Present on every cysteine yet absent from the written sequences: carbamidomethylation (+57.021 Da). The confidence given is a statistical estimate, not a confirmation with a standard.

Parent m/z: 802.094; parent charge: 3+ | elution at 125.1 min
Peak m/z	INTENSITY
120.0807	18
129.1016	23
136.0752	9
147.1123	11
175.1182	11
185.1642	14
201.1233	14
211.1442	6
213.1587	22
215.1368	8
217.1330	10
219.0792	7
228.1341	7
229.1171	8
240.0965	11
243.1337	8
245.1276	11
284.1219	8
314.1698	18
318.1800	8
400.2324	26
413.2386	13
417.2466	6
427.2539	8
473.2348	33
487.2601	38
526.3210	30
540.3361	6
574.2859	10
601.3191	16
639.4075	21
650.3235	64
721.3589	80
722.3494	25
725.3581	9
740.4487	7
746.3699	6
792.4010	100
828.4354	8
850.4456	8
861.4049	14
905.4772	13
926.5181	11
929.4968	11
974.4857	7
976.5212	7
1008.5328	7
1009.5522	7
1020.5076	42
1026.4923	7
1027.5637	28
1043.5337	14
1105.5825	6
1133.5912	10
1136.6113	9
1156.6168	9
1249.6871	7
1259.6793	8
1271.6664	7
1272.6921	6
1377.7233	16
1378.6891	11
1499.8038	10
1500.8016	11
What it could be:
* VLAELITGETPFIDIAAYSPQR | very high
Formula: C110H174N26O34
Intensity explained: 70%
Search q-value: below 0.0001
Observed mass: 2403.260 Da
Matched peaks: Imm-F (120.08); Imm-Y (136.08); y1 (175.12); a2 (185.16); internal ID-CO (201.12); b2 (213.16); internal IT (215.14); internal PF-CO (217.13); internal ID (229.12); internal EL (243.13); internal PF (245.13); internal LAE (314.17); y3 (400.23); b4 (413.24); internal LAEL (427.25); internal PFID (473.23); y4 (487.26); b5 (526.32); b6 (639.41); y5 (650.32); y6 (721.36); b7 (740.45); y7 (792.40); y8 (905.48); b9 (926.52); b10-H2O (1009.55); y9 (1020.51); b10 (1027.56); y10 (1133.59); y12 (1377.72); b14 (1499.80); b14 M+1 (1500.80)

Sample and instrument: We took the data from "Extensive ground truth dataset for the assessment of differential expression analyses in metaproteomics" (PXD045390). For digestion, trypsin was used. Data were collected with HCD fragmentation on Orbitrap Exploris 480.